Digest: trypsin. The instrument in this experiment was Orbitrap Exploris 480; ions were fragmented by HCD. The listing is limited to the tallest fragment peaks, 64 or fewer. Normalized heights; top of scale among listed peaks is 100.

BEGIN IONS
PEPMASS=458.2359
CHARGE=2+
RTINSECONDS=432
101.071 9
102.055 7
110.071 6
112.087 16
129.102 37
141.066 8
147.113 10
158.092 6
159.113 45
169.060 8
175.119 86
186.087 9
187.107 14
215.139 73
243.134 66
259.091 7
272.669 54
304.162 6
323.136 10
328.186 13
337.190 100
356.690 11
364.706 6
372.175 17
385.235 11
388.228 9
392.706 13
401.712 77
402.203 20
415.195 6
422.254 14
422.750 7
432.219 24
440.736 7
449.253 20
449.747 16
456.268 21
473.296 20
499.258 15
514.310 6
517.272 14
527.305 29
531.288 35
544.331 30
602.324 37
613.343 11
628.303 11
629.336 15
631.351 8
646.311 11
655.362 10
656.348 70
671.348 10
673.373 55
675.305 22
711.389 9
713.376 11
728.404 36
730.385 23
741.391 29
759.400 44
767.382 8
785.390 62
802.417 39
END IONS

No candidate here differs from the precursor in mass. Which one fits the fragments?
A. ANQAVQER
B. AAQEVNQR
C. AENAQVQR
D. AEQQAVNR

ANQAVQER, candidate A.

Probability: 99%
Peaks accounted for: 101.07: imm Q, 102.06: imm E, 112.09: imm R-17, 158.09: a(2), 169.06: b(2)-17, 175.12: y(1), 186.09: b(2), 304.16: y(2), 356.69: y(6)-18^2, 415.20: y(3)-17, 432.22: y(3), 531.29: y(4), 602.32: y(5), 730.39: y(6)
Likely interfering peptide: IEEAAARR/2 at m/z 458.25, with 243.13: b(2), 372.18: b(3), 473.30: y(4), 544.33: y(5), 673.37: y(6), 741.39: b(7), 802.42: y(7)